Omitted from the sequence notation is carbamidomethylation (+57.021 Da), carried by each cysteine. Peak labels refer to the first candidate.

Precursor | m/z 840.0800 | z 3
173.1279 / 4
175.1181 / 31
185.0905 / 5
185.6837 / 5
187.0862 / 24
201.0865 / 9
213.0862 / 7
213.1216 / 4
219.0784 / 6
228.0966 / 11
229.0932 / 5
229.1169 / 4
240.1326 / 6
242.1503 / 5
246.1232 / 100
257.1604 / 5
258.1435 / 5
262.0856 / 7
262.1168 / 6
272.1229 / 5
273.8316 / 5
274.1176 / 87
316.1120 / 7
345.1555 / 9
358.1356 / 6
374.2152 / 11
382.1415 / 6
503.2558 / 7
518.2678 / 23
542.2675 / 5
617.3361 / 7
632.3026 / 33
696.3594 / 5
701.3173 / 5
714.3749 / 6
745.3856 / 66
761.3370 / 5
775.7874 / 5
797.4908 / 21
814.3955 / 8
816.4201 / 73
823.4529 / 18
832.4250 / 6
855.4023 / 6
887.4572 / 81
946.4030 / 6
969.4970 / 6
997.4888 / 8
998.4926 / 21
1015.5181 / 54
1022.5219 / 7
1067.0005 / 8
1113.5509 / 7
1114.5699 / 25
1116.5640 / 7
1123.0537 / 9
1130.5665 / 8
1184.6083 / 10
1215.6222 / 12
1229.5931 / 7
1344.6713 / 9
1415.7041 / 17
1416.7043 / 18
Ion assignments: 175.1181 (y1 +R), 374.2152 (y3 +AQ), 503.2558 (y4 +E), 632.3026 (y5 +E), 745.3856 (y6 +L), 816.4201 (y7 +A), 887.4572 (y8 +A), 1015.5181 (y9 +Q), 1114.5699 (y10 +V), 1215.6222 (y11 +T), 1344.6713 (y12 +E), 1415.7041 (y13 +A), 1022.5219 (y18(2+)), 274.1176 (b2 +SW), 345.1555 (b3 +A), 997.4888 (y9-H2O), 998.4926 (y9-NH3), 1113.5509 (y20-H2O(2+)), 246.1232 (a2), 201.0865 (int AE), 240.1326 (int EK-H2O), 257.1604 (int KQ), 258.1435 (int EK), 316.1120 (int AED), 1416.7043 (y13 isotope)
Proposed sequence: SWAEDEKQKAETVQAALEEAQR isolated at M+1 - probable
Mods: none | Elemental formula: C106H169N31O40 | Monoisotopic mass: 2516.2143 Da | Bond coverage: 15 of 21 | Protein match: Laminin subunit beta-2 (LAMB2, P55268) | Taxon: Homo sapiens | Observed mass: 2517.218 Da (M+1 peak)

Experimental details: The analysed material came from Homo sapiens. Conditions of this sample: material: lung tissue; clinical group: lung squamous cell carcinoma tumor; method: label-free LC-MS/MS, Q Exactive, basic reversed-phase fractionation; fraction: bRPLC fraction 09. The digestion used trypsin. Fragment ions were generated by HCD.